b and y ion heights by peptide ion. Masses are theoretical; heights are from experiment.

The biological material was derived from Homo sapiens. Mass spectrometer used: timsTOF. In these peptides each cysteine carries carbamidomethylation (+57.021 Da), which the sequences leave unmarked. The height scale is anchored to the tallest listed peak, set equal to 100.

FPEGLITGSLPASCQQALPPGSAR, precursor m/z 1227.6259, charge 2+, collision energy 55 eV
544.2766 100 b5
584.3151 86 y6
657.3607 55 b6
768.4363 35 y8
1015.5459 38 b10
1184.5841 13 y11
1552.7900 20 y15

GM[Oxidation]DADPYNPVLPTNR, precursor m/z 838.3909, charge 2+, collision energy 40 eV
487.2623 57 y4
600.3464 82 y5
766.2712 56 b7
796.4676 56 y7
880.3141 99 b8
910.5105 83 y8
1073.5739 100 y9
1170.6266 49 y10
1189.5194 91 b11

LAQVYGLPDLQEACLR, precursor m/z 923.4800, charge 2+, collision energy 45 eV
313.1870 79 b3
412.2554 34 b4
632.3402 75 b6
745.4243 78 b7
889.4560 100 y7
957.5040 34 b9
1101.5358 82 y9
1434.7046 31 y12
1533.7729 40 y13

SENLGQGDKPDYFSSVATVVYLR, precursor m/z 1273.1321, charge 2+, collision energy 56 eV
331.1248 100 b3
444.2089 38 b4
451.2664 60 y3
750.4509 38 y6
821.4880 6 y7
920.5564 57 y8
929.4323 35 b9
1007.5884 21 y9
1026.4851 41 b10
1094.6205 13 y10
1141.5120 17 b11

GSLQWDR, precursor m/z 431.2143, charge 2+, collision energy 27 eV
290.1459 30 y2
476.2252 41 y3
572.2827 35 b5
604.2838 100 y4
717.3679 58 y5
804.3999 45 y6

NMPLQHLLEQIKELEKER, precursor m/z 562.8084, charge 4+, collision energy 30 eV
432.2565 70 y3
466.2640 69 y7²⁺
561.2991 37 y4
674.3832 73 y5
707.8986 57 y11²⁺
764.4407 74 y12²⁺
803.4258 34 y6
832.9702 91 y13²⁺
931.5207 100 y7

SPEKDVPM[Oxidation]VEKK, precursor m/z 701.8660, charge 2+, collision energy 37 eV
275.2078 93 y2
314.1347 47 b3
404.2504 100 y3
557.2566 52 b5
656.3250 55 b6
747.4069 37 y6
846.4753 36 y7
999.4816 68 b9

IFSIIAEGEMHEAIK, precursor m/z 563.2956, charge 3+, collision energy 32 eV
260.1969 59 y2
261.1598 50 b2
348.1918 34 b3
460.2766 36 y4
522.2449 24 y9²⁺
557.7635 6 y10²⁺
597.3355 30 y5
614.3055 73 y11²⁺
614.8052 41 b11²⁺
645.3970 42 b6
714.3636 51 y13²⁺
714.8450 31 b13²⁺
728.3760 50 y6
787.8978 51 y14²⁺
857.4186 28 y7
914.4400 100 y8
1043.4827 64 y9
1114.5198 57 y10
1227.6038 47 y11
1228.6030 33 b11
1428.6827 43 b13

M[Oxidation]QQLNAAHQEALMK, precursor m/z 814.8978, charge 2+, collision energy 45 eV
278.1533 8 y2
404.1598 65 b3
462.2745 100 y4
591.3171 87 y5
702.3239 8 b6
856.4346 32 y7
998.5088 16 y9
1112.5518 24 y10
1353.6943 44 y12

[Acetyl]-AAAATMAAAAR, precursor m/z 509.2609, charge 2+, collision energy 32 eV
327.1663 68 b4
428.2140 60 b5
459.2674 100 y5
590.3079 37 y6
691.3556 31 y7
762.3927 91 y8
833.4298 83 y9